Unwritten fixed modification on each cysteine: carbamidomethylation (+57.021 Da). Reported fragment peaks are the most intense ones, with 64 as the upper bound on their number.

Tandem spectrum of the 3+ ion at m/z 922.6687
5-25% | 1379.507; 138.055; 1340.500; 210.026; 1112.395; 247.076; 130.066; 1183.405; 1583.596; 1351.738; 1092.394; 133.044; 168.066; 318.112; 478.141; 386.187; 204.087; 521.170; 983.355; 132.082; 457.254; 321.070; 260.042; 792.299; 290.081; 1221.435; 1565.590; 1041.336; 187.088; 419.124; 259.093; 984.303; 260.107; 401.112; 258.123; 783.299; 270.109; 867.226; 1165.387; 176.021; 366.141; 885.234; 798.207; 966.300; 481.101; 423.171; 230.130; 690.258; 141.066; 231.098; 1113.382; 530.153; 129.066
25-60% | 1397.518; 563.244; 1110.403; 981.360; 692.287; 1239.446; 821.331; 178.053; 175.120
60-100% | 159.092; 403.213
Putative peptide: MDACCCSVGAAWGTEECEECPMR
Estimated confidence: 0.99
Could also be: -
Formula: C106H164N32O41S7; Protein match: Fibrillin-1 (FBN1, P35555); Taxon: Homo sapiens; Observed mass: 2764.984 Da
Interpreted peaks: {"y1 +R": 175.120, "y3 +PM": 403.213, "y4 +C": 563.244, "y5 +E": 692.287, "y6 +E": 821.331, "y7 +C": 981.360, "y8 +E": 1110.403, "y9 +E": 1239.446, "y10 +T": 1340.500, "y11 +G": 1397.518, "y12 +W": 1583.596, "y12++": 792.299, "b2 +MD": 247.076, "b3 +A": 318.112, "b4 +C": 478.141, "b6 +CC": 798.207, "b7 +S": 885.234, "b8 +V": 984.303, "b9 +G": 1041.336, "b11 +AA": 1183.405, "y3-NH3": 386.187, "y8-H2O": 1092.394, "y9-H2O": 1221.435, "y11-H2O": 1379.507, "y11-H2O++": 690.258, "y12-H2O": 1565.590, "y12-H2O++": 783.299, "b7-H2O": 867.226, "b8-H2O": 966.300, "b11-H2O": 1165.387, "internal GA": 129.066, "internal AW-CO": 230.130, "internal TE": 231.098, "internal AW": 258.123, "internal EE": 259.093, "internal EC": 290.081, "internal CC": 321.070, "internal EEC-H2O": 401.112, "internal EEC": 419.124, "internal CCC": 481.101, "imm(C(cam))": 133.044, "imm(W)": 159.092}

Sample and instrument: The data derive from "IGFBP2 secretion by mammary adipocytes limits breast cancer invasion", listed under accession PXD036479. The sample comes from Homo sapiens. Experimental condition: material: conditioned medium; extract: GFP-trap immunoprecipitation after DTBP cross-linking. Enzyme used for proteolysis: trypsin. MS instrument: Q Exactive HF | fragmentation: HCD.